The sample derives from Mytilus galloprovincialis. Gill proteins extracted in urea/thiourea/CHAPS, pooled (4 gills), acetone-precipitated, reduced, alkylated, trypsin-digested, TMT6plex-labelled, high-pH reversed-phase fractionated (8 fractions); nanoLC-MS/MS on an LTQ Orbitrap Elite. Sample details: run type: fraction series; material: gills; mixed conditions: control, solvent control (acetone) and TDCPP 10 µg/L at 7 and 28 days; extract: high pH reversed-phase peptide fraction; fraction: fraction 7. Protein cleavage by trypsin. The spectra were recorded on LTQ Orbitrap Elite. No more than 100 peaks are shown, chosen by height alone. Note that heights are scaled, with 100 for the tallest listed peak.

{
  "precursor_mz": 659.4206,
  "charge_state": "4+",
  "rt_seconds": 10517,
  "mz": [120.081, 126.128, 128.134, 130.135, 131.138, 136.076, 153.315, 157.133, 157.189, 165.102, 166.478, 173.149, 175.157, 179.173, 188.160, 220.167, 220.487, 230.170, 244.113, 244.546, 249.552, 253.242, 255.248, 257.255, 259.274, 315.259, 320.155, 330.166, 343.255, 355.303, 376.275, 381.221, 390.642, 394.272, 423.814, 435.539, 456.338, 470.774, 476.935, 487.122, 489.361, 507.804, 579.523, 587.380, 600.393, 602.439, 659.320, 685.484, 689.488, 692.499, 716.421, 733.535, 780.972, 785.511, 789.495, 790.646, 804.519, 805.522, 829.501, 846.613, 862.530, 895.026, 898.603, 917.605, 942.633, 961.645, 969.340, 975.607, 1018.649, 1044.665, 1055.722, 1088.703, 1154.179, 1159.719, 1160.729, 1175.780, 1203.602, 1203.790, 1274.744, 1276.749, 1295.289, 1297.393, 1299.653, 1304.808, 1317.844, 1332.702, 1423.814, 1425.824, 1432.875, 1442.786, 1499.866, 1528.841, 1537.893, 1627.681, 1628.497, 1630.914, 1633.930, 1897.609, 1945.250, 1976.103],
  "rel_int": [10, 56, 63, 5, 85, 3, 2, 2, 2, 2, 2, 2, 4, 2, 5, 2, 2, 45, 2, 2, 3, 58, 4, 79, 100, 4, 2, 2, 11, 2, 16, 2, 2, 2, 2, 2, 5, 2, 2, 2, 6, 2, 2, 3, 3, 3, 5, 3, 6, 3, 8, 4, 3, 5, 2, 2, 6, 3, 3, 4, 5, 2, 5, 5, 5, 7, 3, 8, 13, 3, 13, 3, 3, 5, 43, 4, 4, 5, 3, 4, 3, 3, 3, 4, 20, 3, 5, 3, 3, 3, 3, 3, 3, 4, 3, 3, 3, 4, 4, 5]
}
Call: (tmt)-LK(tmt)ELIFQETLDLK(tmt)K(tmt)
Confidence: probable, 90%
Runners-up: none
Explained intensity: 39%; Bond coverage: 11 of 13; Source protein: Mitogen-activated protein kinase (MGAL_10B053474, A0A8B6BY54); Residues: 503-516; Species: Mytilus galloprovincialis; Measured neutral mass: 2633.653 Da
Peak labels:
m/z 131.138: tag reporter
m/z 128.134: tag reporter
m/z 126.128: tag reporter
m/z 230.170: whole tag
m/z 376.275: y1
m/z 1055.722: b5
m/z 343.255: b1
m/z 120.081: immonium F
m/z 961.645: y4
m/z 942.633: b4
m/z 130.135: tag reporter
m/z 315.259: a1
m/z 1175.780: y6
m/z 1304.808: y7
m/z 733.535: y2
m/z 846.613: y3
m/z 780.972: b9²⁺
m/z 1432.875: y8
m/z 895.026: b11²⁺
m/z 423.814: y3²⁺